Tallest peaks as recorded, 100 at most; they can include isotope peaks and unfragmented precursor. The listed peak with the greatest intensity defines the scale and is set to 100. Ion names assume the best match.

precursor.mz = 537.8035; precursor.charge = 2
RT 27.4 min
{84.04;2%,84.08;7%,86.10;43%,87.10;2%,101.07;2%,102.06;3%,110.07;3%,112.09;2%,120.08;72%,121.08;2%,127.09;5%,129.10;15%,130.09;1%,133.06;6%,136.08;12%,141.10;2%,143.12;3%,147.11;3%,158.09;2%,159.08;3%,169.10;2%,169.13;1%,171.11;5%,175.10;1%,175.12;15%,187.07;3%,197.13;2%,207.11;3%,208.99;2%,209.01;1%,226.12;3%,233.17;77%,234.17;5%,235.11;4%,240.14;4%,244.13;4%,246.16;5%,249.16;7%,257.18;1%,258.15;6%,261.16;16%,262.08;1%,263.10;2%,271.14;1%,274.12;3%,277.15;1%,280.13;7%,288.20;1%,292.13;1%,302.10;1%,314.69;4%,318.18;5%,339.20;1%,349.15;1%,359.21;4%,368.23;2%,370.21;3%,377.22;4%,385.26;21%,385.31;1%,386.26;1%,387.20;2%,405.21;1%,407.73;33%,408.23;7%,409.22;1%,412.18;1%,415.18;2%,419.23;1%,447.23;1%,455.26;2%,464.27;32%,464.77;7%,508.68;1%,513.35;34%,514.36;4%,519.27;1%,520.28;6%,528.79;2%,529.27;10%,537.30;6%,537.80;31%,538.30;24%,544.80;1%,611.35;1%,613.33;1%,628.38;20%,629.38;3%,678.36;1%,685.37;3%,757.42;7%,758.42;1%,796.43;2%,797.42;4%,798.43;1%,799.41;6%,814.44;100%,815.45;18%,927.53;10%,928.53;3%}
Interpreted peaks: 84.04 is Imm-E-H2O | 84.08 is Imm-K-NH3 | 86.10 is Imm-L/I | 87.10 is Imm-L/I isotope | 102.06 is Imm-E | 112.09 is Imm-R-NH3 | 120.08 is Imm-F | 121.08 is Imm-F isotope | 143.12 is LG-CO internal | 158.09 is y_1-NH3 | 159.08 is GE-CO internal | 171.11 is LG internal | 175.12 is y_1 | 187.07 is GE internal | 233.17 is a_2 | 234.17 is a_2 isotope | 244.13 is DK internal | 257.18 is y_4^2 | 261.16 is b_2 | 288.20 is y_2 | 302.10 is GED internal | 314.69 is y_5^2 | 318.18 is b_3 | 368.23 is y_3-NH3 | 370.21 is y_6-H2O^2 | 385.26 is y_3 | 386.26 is y_3 isotope | 407.73 is y_7^2 | 408.23 is y_7^2 isotope | 415.18 is LGED internal | 419.23 is a_4 | 447.23 is b_4 | 455.26 is y_8-H2O^2 | 464.27 is y_8^2 | 464.77 is y_8^2 isotope | 513.35 is y_4 | 514.36 is y_4 isotope | 528.79 is precursor-H2O^2 | 537.80 is precursor^2 | 538.30 is precursor^2 isotope | 611.35 is y_5-NH3 | 628.38 is y_5 | 629.38 is y_5 isotope | 757.42 is y_6 | 758.42 is y_6 isotope | 796.43 is y_7-H2O | 797.42 is y_7-NH3 | 798.43 is y_7-NH3 isotope | 814.44 is y_7 | 815.45 is y_7 isotope | 927.53 is y_8 | 928.53 is y_8 isotope
Top candidate: FLGEDKPLR (0.99)
Mods: none; Formula: C49H79N13O14; Error: +5.1 ppm; Intensity explained: 81%; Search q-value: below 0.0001

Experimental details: Sample organism: Burkholderia sp. H5.7(2011). Proteolytic enzyme: trypsin. The instrument used was Q Exactive.